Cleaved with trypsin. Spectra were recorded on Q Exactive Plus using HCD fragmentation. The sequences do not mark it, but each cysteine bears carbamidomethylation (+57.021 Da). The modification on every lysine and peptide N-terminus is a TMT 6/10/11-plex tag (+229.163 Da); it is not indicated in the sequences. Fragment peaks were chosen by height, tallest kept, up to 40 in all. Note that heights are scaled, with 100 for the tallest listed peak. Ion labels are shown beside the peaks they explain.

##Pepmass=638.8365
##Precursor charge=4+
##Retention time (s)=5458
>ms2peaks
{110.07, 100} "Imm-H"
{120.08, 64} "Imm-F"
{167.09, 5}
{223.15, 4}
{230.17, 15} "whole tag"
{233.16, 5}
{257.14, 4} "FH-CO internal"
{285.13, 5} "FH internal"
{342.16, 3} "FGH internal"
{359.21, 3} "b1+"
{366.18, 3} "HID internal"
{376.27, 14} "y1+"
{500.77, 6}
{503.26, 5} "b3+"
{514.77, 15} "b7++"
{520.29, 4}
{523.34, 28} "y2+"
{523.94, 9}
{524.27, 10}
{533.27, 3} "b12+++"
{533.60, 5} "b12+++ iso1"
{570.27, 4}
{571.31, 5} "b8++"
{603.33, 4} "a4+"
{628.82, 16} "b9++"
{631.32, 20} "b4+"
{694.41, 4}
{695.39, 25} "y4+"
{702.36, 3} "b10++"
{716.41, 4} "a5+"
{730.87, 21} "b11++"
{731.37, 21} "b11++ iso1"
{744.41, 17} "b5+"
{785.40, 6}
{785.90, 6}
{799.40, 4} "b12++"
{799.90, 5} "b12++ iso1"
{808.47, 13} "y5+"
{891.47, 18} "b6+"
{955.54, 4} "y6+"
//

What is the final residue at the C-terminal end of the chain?
Lysine, written K.

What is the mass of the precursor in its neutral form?
2551.317 Da, obtained as 4 × (m/z − 1.00728).

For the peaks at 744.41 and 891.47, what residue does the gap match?
Difference 147.06, in line with phenylalanine (F) (residue mass 147.07).

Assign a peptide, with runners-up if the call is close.
1) ESGQLFHIDFGHFLGN[Deamidated]FK (good, 95%)

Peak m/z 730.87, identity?
Identity of m/z 730.87: b11++ - the first 11 residues (ESGQLFHIDFG), charge 2+.

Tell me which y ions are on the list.
y1, y2, y4, y5 and y6.